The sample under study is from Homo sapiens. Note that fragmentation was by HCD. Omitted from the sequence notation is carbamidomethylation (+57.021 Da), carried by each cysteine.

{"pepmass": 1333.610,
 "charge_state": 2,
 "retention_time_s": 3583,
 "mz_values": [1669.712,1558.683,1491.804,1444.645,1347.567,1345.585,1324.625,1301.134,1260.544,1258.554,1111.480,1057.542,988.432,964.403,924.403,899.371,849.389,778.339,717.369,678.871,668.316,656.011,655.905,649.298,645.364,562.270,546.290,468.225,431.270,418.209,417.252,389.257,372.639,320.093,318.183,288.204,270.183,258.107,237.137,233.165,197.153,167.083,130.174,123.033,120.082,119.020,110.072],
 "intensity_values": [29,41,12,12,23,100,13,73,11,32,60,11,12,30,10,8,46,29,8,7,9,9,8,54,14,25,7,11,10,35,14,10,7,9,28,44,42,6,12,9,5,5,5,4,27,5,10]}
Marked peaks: 418.209 is y3, 562.270 is y5, 649.298 is y6, 778.339 is y7, 849.389 is y8, 964.403 is y9, 1111.480 is y10, 1258.554 is y11, 1345.585 is y12, 1444.645 is y13, 1558.683 is y14, 270.183 is b3, 417.252 is b4, 645.364 is b6, 1669.712 is y15-NH3, 389.257 is a4, 1324.625 is prec-H2O^2, 237.137 is internal HV, 318.183 is internal GIF, 320.093 is internal DM[Oxidation]G, 431.270 is internal GIFL, 110.072 is immonium H, 120.082 is immonium F
Top candidate: VGIFLDM[Oxidation]GMQNVSFFDAESGSHVY, probability 0.65; or VGIFLDMGM[Oxidation]QNVSFFDAESGSHVY, probability 0.30
These differ only in where the modification sits.
Neutral mass: 2665.205 Da